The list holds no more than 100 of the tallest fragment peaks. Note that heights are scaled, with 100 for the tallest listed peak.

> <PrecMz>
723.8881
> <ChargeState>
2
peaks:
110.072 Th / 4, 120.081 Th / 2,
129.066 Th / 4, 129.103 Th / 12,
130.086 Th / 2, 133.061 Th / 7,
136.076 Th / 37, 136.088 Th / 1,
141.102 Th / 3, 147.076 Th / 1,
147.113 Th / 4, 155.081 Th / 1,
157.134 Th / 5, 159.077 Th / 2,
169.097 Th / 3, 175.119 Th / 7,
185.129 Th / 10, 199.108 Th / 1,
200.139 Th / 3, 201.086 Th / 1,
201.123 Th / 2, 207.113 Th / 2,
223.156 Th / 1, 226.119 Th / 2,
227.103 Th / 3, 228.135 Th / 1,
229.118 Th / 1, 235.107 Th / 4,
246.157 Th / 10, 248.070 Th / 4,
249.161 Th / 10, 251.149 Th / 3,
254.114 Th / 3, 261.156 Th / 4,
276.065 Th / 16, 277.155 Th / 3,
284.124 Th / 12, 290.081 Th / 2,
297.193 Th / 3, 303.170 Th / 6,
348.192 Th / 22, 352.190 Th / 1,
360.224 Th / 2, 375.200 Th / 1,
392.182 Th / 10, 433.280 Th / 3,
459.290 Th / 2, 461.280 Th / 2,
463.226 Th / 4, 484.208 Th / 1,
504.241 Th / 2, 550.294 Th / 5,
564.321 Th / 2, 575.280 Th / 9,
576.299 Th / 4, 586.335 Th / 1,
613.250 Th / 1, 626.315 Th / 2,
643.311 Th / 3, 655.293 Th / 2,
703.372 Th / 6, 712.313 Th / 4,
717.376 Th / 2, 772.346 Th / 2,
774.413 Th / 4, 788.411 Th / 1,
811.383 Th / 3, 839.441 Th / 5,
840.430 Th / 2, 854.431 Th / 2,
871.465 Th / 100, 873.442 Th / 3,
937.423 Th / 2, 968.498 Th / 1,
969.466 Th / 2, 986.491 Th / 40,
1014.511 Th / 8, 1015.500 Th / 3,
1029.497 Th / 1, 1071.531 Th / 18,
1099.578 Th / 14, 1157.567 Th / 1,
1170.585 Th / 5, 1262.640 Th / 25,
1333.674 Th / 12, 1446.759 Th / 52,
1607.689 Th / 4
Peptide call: LAYIDPAKAEEAR, probable, 90%
PTMs: none; Elemental formula: C64H103N17O21; Calculated monoisotopic mass: 1445.7514 Da; Error: +7.0 ppm; Share of listed intensity explained: 72%; Cleavages seen: 12 of 12; Species: Verticillium dahliae; Measured neutral mass: 1445.762 Da; Residues the ladder does not order: none
Peak labels: y1 at 175.119, y2 at 246.157, y3 at 375.200, y4 at 504.241, y5 at 575.280, y6 at 703.372, y6^2+ at 352.190, y7 at 774.413, y8 at 871.465, y9 at 986.491, y10 at 1099.578, y10^2+ at 550.294, y11 at 1262.640, y12 at 1333.674, b2 at 185.129, b3 at 348.192, b4 at 461.280, b5 at 576.299, y8-17 at 854.431, y9-17 at 969.466, a2 at 157.134, a4 at 433.280, parent at 1446.759, internal-PA-28 at 141.102, internal-PA at 169.097, internal-AK at 200.139, internal-AE at 201.086, internal-ID-28 at 201.123, internal-AY-28 at 207.113, internal-ID at 229.118, internal-AY at 235.107, internal-YI-28 at 249.161, internal-YI at 277.155, internal-DPA at 284.124, internal-PAK at 297.193, internal-YID at 392.182, internal-PAKAEE at 626.315, Y immonium at 136.076

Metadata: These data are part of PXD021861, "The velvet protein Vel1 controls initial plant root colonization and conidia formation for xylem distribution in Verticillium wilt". The sample was prepared from Verticillium dahliae JR2. The sample: strain: JR2; material: mycelium; medium: potato dextrose medium; time: 72 h growth; extract: GFP-Trap affinity pull-down. Proteins were subjected to digestion with trypsin. The instrument in this experiment was Q Exactive HF. Fragment m/z values are singly charged equivalents where a charge could be assigned, and as recorded otherwise.